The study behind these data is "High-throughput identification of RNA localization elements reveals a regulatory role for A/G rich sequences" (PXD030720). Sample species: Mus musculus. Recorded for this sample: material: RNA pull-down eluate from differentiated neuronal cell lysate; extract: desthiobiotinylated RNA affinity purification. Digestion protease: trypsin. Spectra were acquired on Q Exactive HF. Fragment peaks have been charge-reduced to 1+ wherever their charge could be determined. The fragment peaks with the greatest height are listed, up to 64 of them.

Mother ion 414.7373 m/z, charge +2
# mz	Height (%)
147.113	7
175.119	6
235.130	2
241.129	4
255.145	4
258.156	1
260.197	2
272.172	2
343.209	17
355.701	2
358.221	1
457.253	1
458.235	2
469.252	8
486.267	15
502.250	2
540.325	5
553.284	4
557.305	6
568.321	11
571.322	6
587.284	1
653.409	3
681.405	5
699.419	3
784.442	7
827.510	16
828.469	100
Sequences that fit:
  TRLDAPR | secure
Mods: none | Elemental formula: C34H61N13O11 | Calculated mass: 827.4613 Da | Backbone bonds with an ion: 5 of 6 | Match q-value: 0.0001 | Source protein: RNA demethylase ALKBH5 (Alkbh5, Q3TSG4) | Residues: 286-292 | Taxon: Mus musculus | Measured neutral mass: 827.460 Da
What each peak is:
y1 175.12
b2-NH3 241.13
y2-NH3 255.15
b2 258.16
y2 272.17
y3 343.21
y6-NH3^2 355.70
y4 458.24
b4 486.27
b5 557.31
y5 571.32
p 828.47